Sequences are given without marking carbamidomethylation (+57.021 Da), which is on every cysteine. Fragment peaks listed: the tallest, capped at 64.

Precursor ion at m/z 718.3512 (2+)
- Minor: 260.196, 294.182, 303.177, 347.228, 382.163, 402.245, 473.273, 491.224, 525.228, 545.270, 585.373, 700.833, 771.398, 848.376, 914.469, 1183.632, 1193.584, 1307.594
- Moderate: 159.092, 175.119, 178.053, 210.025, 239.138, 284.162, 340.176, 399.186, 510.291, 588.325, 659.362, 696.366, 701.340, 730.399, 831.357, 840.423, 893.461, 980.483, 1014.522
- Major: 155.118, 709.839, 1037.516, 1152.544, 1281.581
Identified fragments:
mz,ion
175.12,y1 +R
303.18,y2 +Q
402.25,y3 +V
588.33,y4 +W
659.36,y5 +A
730.40,y6 +A
893.46,y7 +Y
1037.52,y9 +GS
1152.54,y10 +D
1281.58,y11 +E
155.12,b1 +(+26.02)-K
284.16,b2 +E
399.19,b3 +D
848.38,b8
382.16,b3-NH3
525.23,b5-H2O
831.36,b8-NH3
709.84,precursor-NH3^2
159.09,imm(W)
Potential peptides:
1. (+26.02)-KEDGSYAAWVQR, good, 90%
Error: -0.9 ppm | Cleavages seen: 10 of 11 | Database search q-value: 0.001 | Measured neutral mass: 1434.688 Da | Order not fixed by the main ion series: G4-S5

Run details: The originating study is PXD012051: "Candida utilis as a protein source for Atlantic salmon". Sampled organism(s): Salmo salar. For digestion, trypsin was used. The instrument in this experiment was Q Exactive.